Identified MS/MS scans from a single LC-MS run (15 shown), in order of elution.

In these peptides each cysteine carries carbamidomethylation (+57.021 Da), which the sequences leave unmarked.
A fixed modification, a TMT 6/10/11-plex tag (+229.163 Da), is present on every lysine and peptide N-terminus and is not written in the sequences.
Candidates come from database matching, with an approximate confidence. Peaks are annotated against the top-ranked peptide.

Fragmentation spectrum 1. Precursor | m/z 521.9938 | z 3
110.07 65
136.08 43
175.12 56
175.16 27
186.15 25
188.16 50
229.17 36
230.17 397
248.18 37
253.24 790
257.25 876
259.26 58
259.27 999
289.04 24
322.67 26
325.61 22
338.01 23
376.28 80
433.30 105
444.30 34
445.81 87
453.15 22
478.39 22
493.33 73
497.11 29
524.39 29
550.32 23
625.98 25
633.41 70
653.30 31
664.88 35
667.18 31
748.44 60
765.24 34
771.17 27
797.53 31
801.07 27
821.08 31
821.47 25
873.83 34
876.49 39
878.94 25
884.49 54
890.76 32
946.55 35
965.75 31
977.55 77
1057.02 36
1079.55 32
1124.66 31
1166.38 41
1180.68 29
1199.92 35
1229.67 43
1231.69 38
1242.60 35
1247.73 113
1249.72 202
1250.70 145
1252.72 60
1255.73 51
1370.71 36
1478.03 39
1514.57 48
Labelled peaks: y1 at 376.28 | y2 at 433.30 | y4 at 633.41 | y5 at 748.44 | y7 at 977.55 | tag ion at 230.17
Hits:
- KTQDSLGK, very likely, 90%
Calculated monoisotopic mass: 1562.9600 Da; Order taken from the database: T2-Q3, S5-L6

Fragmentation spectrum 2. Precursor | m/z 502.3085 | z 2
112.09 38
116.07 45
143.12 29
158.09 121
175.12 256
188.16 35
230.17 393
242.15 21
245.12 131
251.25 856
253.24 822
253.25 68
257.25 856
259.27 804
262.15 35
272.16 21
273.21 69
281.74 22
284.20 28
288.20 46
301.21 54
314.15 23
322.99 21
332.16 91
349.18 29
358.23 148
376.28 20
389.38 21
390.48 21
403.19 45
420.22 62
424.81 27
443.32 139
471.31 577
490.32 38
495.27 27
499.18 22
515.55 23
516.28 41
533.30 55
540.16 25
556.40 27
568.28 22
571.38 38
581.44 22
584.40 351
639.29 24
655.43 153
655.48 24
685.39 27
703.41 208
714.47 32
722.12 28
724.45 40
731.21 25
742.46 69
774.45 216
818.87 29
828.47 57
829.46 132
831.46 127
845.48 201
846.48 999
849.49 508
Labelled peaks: y1 at 175.12 | y2 at 262.15 | y3 at 349.18 | y4 at 420.22 | y5 at 533.30 | y7 at 703.41 | b1 at 301.21 | b2 at 358.23 | b3 at 471.31 | b4 at 584.40 | b5 at 655.43 | b6 at 742.46 | y1-NH3 at 158.09 | y2-NH3 at 245.12 | y3-NH3 at 332.16 | y4-NH3 at 403.19 | y5-NH3 at 516.28 | y7-H2O at 685.39 | b6-H2O at 724.45 | a1 at 273.21 | a3 at 443.32 | a4 at 556.40 | a6 at 714.47 | IAS internal at 272.16 | GII internal at 284.20 | imm. R-NH3 at 112.09 | tag ion at 230.17
Hits:
- AGIIASSR, near certain, 99%
Calculated monoisotopic mass: 1002.6025 Da; Order taken from the database: none

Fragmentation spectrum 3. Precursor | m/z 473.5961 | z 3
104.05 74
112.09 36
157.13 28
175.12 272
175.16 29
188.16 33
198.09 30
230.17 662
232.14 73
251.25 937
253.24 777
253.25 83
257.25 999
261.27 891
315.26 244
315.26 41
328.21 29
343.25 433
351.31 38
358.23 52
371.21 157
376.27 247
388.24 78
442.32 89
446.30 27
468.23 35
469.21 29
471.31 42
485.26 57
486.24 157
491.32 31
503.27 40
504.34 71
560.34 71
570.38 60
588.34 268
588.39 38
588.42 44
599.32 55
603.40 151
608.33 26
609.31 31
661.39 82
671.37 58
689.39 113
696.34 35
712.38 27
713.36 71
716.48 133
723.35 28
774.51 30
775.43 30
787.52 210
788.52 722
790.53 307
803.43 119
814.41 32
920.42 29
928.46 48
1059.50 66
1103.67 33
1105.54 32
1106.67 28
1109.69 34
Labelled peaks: y1 at 175.12 | y3 at 388.24 | y4 at 503.27 | b1 at 343.25 | b3 at 588.34 | b4 at 689.39 | b5 at 803.43 | y3-NH3 at 371.21 | y4-H2O at 485.26 | y4-NH3 at 486.24 | y5-NH3 at 599.32 | y6-H2O at 712.38 | y6-NH3 at 713.36 | y7-NH3 at 814.41 | y8-NH3 at 928.46 | y9-NH3 at 1059.50 | b4-H2O at 671.37 | a1 at 315.26 | a2 at 446.30 | a3 at 560.34 | a4 at 661.39 | a5 at 775.43 | imm. M at 104.05 | imm. R-NH3 at 112.09 | tag ion at 230.17
Hits:
- IMNTNIDGRR, near certain, 99%
Calculated monoisotopic mass: 1417.7663 Da; Order taken from the database: M2-N3, G8-R9

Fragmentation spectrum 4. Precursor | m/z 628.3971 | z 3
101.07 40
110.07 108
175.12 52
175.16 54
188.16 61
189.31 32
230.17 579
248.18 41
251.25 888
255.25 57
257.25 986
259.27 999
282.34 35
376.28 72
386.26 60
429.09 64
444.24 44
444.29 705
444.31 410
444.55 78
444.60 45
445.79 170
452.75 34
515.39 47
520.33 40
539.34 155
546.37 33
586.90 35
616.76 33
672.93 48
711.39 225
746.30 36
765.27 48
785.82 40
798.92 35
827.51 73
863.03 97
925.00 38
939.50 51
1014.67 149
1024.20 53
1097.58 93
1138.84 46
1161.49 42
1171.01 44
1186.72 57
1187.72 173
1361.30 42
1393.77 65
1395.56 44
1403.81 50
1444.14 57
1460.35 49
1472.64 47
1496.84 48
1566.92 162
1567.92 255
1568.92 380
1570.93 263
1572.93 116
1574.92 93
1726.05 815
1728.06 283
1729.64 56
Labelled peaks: y1 at 376.28 | y2 at 539.34 | y4 at 711.39 | y6 at 939.50 | b4++ at 586.90 | b6++ at 672.93 | tag ion at 230.17
Hits:
- KKIDGDYK, very likely, 90%
Calculated monoisotopic mass: 1882.1699 Da; Order taken from the database: K1-K2, I3-D4, G5-D6

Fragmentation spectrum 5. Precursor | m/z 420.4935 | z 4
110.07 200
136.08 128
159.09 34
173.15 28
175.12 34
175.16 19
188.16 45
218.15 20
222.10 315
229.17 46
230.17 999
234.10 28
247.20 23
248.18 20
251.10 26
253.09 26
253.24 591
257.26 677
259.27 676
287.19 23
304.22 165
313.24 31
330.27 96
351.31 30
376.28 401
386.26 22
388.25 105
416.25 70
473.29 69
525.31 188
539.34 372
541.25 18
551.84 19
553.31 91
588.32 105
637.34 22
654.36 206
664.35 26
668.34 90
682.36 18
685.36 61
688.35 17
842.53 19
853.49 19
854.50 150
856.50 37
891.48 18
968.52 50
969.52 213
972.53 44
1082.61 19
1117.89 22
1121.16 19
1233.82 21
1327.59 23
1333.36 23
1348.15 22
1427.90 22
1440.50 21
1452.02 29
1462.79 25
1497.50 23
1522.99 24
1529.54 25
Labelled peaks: y1 at 376.28 | y2 at 539.34 | y3 at 654.36 | b1 at 416.25 | b2 at 553.31 | b3 at 668.34 | y3-NH3 at 637.34 | a1 at 388.25 | a2 at 525.31 | DKD internal at 588.32 | imm. H at 110.07 | imm. Y at 136.08 | imm. W at 159.09 | tag ion at 230.17
Hits:
- WHDKDYK, near certain, 99%
Calculated monoisotopic mass: 1677.9447 Da; Order taken from the database: none

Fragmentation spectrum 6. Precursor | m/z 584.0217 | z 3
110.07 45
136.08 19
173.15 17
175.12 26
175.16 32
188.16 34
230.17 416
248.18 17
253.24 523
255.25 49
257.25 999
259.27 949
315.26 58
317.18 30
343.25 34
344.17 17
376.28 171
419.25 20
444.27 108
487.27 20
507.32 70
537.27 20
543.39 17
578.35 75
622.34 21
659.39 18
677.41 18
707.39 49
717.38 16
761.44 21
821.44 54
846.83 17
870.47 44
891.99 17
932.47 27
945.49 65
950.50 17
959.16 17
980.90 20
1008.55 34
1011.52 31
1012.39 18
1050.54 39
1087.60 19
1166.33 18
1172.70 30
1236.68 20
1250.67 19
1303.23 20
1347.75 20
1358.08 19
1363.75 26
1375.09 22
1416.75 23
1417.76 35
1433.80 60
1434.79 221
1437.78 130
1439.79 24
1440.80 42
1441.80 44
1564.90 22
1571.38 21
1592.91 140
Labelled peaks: y1 at 376.28 | y2 at 507.32 | y3 at 578.35 | y4 at 707.39 | y5 at 821.44 | y7 at 1050.54 | b1 at 343.25 | b6 at 1172.70 | y6-NH3 at 932.47 | a1 at 315.26 | tag ion at 230.17
Hits:
- IKTQNEAMK, very likely, 90%
Calculated monoisotopic mass: 1749.0427 Da; Order taken from the database: T3-Q4

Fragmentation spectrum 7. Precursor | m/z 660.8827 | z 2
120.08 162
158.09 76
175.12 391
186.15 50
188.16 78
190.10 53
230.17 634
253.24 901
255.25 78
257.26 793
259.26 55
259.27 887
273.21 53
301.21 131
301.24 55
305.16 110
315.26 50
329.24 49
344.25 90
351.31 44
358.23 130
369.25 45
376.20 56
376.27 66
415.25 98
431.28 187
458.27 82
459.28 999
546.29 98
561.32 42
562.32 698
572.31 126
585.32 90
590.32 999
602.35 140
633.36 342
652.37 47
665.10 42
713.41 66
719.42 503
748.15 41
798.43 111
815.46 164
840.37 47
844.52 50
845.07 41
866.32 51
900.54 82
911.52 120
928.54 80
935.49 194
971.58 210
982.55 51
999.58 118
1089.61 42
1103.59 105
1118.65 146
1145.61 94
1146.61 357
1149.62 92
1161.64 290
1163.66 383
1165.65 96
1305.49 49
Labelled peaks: y1 at 175.12 | y7 at 719.42 | y9 at 935.49 | b3 at 602.35 | b6 at 815.46 | b7 at 928.54 | b8 at 999.58 | y1-NH3 at 158.09 | y2-NH3 at 305.16 | y3-NH3 at 376.20 | b3-NH3 at 585.32 | b6-NH3 at 798.43 | b7-NH3 at 911.52 | b8-NH3 at 982.55 | a7 at 900.54 | a8 at 971.58 | parent-NH3++ at 652.37 | imm. F at 120.08 | tag ion at 230.17
Hits:
- RTDGVGLAFR, near certain, 99%
Calculated monoisotopic mass: 1319.7513 Da; Order taken from the database: T2-D3, G4-G6

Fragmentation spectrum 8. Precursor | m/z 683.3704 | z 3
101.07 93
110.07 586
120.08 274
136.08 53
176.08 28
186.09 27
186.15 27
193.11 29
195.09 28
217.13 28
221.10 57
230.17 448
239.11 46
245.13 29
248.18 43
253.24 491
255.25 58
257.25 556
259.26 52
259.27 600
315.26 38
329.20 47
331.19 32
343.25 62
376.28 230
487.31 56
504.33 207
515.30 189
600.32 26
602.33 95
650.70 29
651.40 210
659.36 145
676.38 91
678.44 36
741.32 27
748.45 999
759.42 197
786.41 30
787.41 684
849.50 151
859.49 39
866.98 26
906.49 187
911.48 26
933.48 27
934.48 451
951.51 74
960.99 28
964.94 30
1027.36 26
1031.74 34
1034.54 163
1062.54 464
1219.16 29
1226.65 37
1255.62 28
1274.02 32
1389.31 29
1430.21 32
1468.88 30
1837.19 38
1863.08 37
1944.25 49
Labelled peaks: y1 at 376.28 | y2 at 504.33 | y3 at 651.40 | y4 at 748.45 | y5 at 849.50 | b1 at 343.25 | b3 at 515.30 | b4 at 602.33 | b5 at 659.36 | b6 at 787.41 | b7 at 934.48 | b8 at 1062.54 | a1 at 315.26 | a3 at 487.31 | a6 at 759.42 | a7 at 906.49 | a8 at 1034.54 | GQ internal at 186.09 | PF-CO internal at 217.13 | HT-H2O internal at 221.10 | HT internal at 239.11 | PF internal at 245.13 | imm. Q at 101.07 | imm. H at 110.07 | imm. F at 120.08 | tag ion at 230.17
Hits:
- IGDSGQFQHTPFQK, near certain, 99%
Calculated monoisotopic mass: 2047.0893 Da; Order taken from the database: G2-D3

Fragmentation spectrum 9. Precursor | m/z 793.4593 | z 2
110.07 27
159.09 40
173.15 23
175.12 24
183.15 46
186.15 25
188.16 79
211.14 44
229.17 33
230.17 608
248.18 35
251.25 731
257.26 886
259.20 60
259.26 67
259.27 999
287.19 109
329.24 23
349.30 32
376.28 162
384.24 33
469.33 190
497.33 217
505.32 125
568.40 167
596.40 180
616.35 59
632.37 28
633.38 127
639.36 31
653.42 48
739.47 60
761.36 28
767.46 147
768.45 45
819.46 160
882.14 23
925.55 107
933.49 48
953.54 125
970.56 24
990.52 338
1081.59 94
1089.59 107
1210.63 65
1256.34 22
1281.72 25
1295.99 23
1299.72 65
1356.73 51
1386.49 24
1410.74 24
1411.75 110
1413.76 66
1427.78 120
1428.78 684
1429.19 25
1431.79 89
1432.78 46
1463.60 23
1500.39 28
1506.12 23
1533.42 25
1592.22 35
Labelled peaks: y1 at 376.28 | y2 at 505.32 | y3 at 633.38 | y4 at 819.46 | y5 at 933.49 | y6 at 990.52 | y7 at 1089.59 | y9 at 1299.72 | b1 at 287.19 | b2 at 384.24 | b3 at 497.33 | b4 at 596.40 | b5 at 653.42 | b6 at 767.46 | b7 at 953.54 | b8 at 1081.59 | b9 at 1210.63 | y3-NH3 at 616.35 | y9-H2O at 1281.72 | a1 at 259.20 | a3 at 469.33 | a4 at 568.40 | a6 at 739.47 | a7 at 925.55 | imm. W at 159.09 | tag ion at 230.17
Hits:
- GPLVGNWQEK, near certain, 99%
Calculated monoisotopic mass: 1584.9030 Da; Order taken from the database: none

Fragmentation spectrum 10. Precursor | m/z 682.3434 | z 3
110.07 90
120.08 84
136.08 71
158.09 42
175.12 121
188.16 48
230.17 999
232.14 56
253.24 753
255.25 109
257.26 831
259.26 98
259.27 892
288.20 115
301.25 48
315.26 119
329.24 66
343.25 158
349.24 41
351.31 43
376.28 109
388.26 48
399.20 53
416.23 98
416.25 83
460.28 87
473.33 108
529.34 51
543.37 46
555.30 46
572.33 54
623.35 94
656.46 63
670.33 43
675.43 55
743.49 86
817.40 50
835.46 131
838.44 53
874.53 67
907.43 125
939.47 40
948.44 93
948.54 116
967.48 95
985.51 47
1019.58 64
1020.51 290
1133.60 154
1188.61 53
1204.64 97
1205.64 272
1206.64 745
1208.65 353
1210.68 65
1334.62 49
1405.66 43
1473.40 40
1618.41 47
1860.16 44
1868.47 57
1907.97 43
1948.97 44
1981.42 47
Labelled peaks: y1 at 175.12 | y4 at 416.23 | y5 at 572.33 | b1 at 329.24 | b2 at 460.28 | b3 at 623.35 | b6 at 838.44 | b7 at 967.48 | y1-NH3 at 158.09 | y4-NH3 at 399.20 | y5-NH3 at 555.30 | y6-NH3 at 670.33 | y7-NH3 at 817.40 | y8-NH3 at 948.44 | y12-NH3 at 1334.62 | y13-NH3 at 1405.66 | a1 at 301.25 | imm. F at 120.08 | imm. Y at 136.08 | tag ion at 230.17
Hits:
- VMYAGSELMFDRPGSR, very likely, 90%
Calculated monoisotopic mass: 2044.0073 Da; Order taken from the database: A4-S6, L8-D11, P13-S15

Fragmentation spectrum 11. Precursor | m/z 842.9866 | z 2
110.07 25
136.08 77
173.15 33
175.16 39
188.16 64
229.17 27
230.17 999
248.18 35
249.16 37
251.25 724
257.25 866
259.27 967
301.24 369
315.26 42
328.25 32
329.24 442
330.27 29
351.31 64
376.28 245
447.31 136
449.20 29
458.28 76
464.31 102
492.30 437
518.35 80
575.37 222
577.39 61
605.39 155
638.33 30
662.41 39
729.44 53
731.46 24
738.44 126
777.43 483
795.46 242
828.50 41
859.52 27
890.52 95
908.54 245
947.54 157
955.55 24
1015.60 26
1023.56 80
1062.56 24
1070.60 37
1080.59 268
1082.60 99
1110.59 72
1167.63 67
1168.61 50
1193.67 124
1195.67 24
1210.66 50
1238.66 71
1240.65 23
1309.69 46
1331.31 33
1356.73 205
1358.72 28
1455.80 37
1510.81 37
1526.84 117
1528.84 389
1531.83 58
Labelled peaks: y1 at 376.28 | y2 at 447.31 | y3 at 518.35 | y4 at 575.37 | y5 at 738.44 | y6 at 795.46 | y7 at 908.54 | y8 at 1023.56 | y9 at 1080.59 | y10 at 1193.67 | y11 at 1356.73 | b1 at 329.24 | b2 at 492.30 | b3 at 605.39 | b4 at 662.41 | b5 at 777.43 | b6 at 890.52 | b7 at 947.54 | b9 at 1167.63 | b10 at 1238.66 | b11 at 1309.69 | a1 at 301.24 | a2 at 464.31 | a3 at 577.39 | a10 at 1210.66 | YIGD internal at 449.20 | imm. Y at 136.08 | tag ion at 230.17
Hits:
- VYIGDLGYGAAK, near certain, 99%
Calculated monoisotopic mass: 1683.9602 Da; Order taken from the database: none

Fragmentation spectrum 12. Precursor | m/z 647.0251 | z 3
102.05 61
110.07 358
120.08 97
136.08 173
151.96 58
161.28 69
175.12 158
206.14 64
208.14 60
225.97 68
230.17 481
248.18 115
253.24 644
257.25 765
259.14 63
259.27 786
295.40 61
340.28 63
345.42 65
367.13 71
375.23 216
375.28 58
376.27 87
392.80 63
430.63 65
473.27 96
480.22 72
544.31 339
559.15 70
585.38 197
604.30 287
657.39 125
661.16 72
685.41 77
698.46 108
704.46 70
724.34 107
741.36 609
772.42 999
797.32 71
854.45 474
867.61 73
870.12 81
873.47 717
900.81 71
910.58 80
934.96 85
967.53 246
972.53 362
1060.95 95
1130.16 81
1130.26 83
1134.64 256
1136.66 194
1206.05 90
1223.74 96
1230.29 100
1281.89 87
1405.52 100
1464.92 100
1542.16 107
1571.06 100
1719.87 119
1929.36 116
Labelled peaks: y1 at 175.12 | y3 at 375.23 | y5 at 604.30 | y6 at 741.36 | y7 at 854.45 | y8 at 967.53 | b2 at 473.27 | b3 at 544.31 | b4 at 657.39 | b5 at 772.42 | b6 at 873.47 | b7 at 972.53 | y2-NH3 at 259.14 | y6-NH3 at 724.34 | HND internal at 367.13 | IHND internal at 480.22 | imm. H at 110.07 | tag ion at 230.17
Hits:
- GWALDTVIIHNDVTR, near certain, 99%
Calculated monoisotopic mass: 1938.0526 Da; Order taken from the database: G1-W2, N11-D12, V13-T14

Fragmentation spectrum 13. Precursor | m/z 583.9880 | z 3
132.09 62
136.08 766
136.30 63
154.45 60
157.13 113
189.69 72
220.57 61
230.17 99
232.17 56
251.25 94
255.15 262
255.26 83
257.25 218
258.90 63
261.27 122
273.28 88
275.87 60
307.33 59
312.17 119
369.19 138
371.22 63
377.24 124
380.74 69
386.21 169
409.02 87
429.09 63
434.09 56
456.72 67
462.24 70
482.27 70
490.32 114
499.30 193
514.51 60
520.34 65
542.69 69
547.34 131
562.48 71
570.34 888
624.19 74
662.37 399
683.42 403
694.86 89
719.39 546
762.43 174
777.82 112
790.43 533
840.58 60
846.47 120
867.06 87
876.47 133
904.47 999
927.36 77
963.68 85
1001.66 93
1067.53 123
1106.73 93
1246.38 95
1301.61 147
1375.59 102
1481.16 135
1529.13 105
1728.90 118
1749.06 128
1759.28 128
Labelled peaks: y4 at 386.21 | y5 at 499.30 | y6 at 570.34 | y7 at 683.42 | y8 at 846.47 | b1 at 377.24 | b2 at 490.32 | b3 at 547.34 | b4 at 662.37 | b5 at 719.39 | b6 at 790.43 | b7 at 904.47 | b8 at 1067.53 | y2-NH3 at 255.15 | y3-NH3 at 312.17 | y4-NH3 at 369.19 | y5-NH3 at 482.27 | a6 at 762.43 | a7 at 876.47 | imm. Y at 136.08 | tag ion at 230.17
Hits:
- FLGDGANYIALGGPR, near certain, 99%
Calculated monoisotopic mass: 1748.9413 Da; Order taken from the database: G12-R15

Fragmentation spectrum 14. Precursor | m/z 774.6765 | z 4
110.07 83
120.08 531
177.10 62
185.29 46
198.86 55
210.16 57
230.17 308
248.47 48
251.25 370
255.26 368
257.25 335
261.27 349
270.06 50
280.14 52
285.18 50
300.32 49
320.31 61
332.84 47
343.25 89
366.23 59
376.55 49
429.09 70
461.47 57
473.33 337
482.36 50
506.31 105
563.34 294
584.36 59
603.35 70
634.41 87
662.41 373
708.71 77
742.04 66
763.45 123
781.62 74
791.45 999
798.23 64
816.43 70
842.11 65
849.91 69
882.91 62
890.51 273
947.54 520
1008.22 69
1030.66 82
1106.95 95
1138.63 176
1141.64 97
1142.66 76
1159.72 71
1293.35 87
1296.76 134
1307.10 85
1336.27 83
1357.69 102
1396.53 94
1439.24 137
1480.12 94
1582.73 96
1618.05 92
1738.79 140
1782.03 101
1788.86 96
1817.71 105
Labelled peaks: y2 at 473.33 | y5 at 1030.66 | y6 at 1159.72 | y7 at 1296.76 | b1 at 343.25 | b2 at 506.31 | b3 at 563.34 | b4 at 662.41 | b5 at 791.45 | b6 at 890.51 | b7 at 947.54 | y3-H2O at 584.36 | y6-NH3 at 1142.66 | a4 at 634.41 | a5 at 763.45 | imm. H at 110.07 | imm. F at 120.08 | tag ion at 230.17
Hits:
- LYGVEVGFFDCGILHEAKEPK, near certain, 99%
Calculated monoisotopic mass: 3094.6770 Da; Order taken from the database: F8-L14, A17-E19, P20-K21

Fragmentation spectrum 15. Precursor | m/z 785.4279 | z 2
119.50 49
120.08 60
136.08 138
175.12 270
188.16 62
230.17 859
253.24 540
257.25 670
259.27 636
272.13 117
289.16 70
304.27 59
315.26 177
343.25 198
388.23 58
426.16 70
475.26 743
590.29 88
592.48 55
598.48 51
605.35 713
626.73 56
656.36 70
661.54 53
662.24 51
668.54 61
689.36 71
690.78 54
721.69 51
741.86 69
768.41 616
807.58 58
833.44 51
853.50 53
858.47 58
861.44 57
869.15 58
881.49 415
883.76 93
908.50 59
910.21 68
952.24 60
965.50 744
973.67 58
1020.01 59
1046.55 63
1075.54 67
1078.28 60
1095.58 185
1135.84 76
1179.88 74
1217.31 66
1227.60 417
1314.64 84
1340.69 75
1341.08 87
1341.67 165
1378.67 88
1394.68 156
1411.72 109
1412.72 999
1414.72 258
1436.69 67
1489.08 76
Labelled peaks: y1 at 175.12 | y2 at 289.16 | y3 at 388.23 | y4 at 475.26 | y5 at 590.29 | y6 at 689.36 | y8 at 965.50 | y10 at 1227.60 | b1 at 343.25 | b3 at 605.35 | b4 at 768.41 | b5 at 881.49 | b7 at 1095.58 | y2-NH3 at 272.13 | a1 at 315.26 | a5 at 853.50 | FDY internal at 426.16 | imm. F at 120.08 | imm. Y at 136.08 | tag ion at 230.17
Hits:
- LFDYLVDSVNR, near certain, 99%
Calculated monoisotopic mass: 1568.8401 Da; Order taken from the database: F2-D3

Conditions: Organism of origin: Mytilus galloprovincialis. Peptides were generated by digestion with trypsin. Measurements were performed with LTQ Orbitrap Elite as the instrument.